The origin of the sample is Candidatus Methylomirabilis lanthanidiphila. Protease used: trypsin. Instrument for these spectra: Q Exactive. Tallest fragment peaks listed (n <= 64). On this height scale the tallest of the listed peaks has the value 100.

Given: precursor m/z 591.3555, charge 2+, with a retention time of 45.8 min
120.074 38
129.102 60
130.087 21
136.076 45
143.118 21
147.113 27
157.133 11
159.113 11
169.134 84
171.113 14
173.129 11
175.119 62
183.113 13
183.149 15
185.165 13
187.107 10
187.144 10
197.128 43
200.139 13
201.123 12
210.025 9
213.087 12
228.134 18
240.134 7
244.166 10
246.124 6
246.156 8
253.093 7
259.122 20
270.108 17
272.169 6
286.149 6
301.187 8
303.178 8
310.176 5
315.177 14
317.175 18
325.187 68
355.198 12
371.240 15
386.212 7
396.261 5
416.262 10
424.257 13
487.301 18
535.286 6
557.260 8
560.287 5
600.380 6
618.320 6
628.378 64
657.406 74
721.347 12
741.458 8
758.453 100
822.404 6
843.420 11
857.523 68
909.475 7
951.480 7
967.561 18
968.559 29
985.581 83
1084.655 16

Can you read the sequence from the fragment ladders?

Precursor at m/z 591.3555 and 2+, hence neutral mass 1180.696 Da.

From the C-terminus, the y series, with water plus one proton (19.018) as its origin:
y1 175.119: +156.101 = R
y2 246.156: +71.037 = A
y3 303.178: +57.022 = G
y4 416.262: +113.084 = L/I
y5 487.301: +71.039 = A
y6 600.380: +113.079 = L/I
y7 657.406: +57.026 = G
y8 758.453: +101.047 = T
y9 857.523: +99.070 = V
y10 985.581: +128.058 = Q
y11 1084.655: +99.074 = V
MH+ minus the last y ion: 97.05 = P

Series: b; read from: N-terminus; start: a proton (1.007):
b2 197.128: +196.121 = a gap that could be P + V
b3 325.187: +128.059 = Q
b4 424.257: +99.070 = V

We match the spectrum to PVQVTGLALGAR, calculated mass 1180.693 Da. Note that the steps do not separate L from I.

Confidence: 0.99
Annotation: 175.119 y1+ +R, 246.156 y2+ +A, 303.178 y3+ +G, 416.262 y4+ +L, 487.301 y5+ +A, 600.380 y6+ +L, 657.406 y7+ +G, 758.453 y8+ +T, 857.523 y9+ +V, 985.581 y10+ +Q, 1084.655 y11+ +V, 197.128 b2+ +PV, 325.187 b3+ +Q, 424.257 b4+ +V, 286.149 y3-NH3+, 967.561 y10-H2O+, 968.559 y10-NH3+, 169.134 a2+, 396.261 a4+, 143.118 int(GL-CO), 171.113 int(GL), 173.129 int(VT-CO), 183.113 int(VT-H2O), 200.139 int(VQ-CO), 201.123 int(VT), 228.134 int(VQ)